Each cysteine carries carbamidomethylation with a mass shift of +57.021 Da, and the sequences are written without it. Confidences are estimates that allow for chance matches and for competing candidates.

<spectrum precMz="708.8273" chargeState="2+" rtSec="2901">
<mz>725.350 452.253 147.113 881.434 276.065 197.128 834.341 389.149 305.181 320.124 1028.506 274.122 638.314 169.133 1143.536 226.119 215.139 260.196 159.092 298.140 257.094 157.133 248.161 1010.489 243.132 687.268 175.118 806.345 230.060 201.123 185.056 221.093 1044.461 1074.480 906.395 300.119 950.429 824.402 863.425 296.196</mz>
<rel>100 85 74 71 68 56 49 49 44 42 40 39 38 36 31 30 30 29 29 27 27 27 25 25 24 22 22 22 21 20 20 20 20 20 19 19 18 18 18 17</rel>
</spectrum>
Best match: LCDFGVSGEFGTK (confidence 99%)
Modified residues: only the fixed ones; Chemical formula: C62H93N15O21S; Calculated monoisotopic mass: 1415.6391 Da; Explained intensity: 54%; Backbone bonds with an ion: 9 of 12; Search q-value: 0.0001; Source protein: MAP kinase kinase skh1/pek1 (MMYC01_208733, A0A175VWQ5); Location: 356-368; Neutral mass: 1415.640 Da; Order not fixed by the main ion series: L1-C2, G5-V6, G8-E9
Explained peaks: 147.11 = y1, 248.16 = y2, 305.18 = y3, 452.25 = y4, 638.31 = y6, 725.35 = y7, 881.43 = y9, 1028.51 = y10, 1143.54 = y11, 274.12 = b2, 389.15 = b3, 863.43 = y9-18, 1010.49 = y10-18, 276.07 = internal CD, 320.12 = internal DFG

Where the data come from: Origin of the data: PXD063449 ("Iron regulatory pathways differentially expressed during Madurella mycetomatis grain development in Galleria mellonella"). Taxon: Madurella mycetomatis. Recorded for this sample: strain: MM55; material: mycelia; treatment: iron limitation; time: 7 days; medium: iron-deplete yeast nitrogen base with glucose and glutamine, pH 6.5; extract: SDS lysate, FASP tryptic digest. Digestion of the proteins employed trypsin. The mass spectrometer used was Q Exactive, with HCD as the fragmentation method.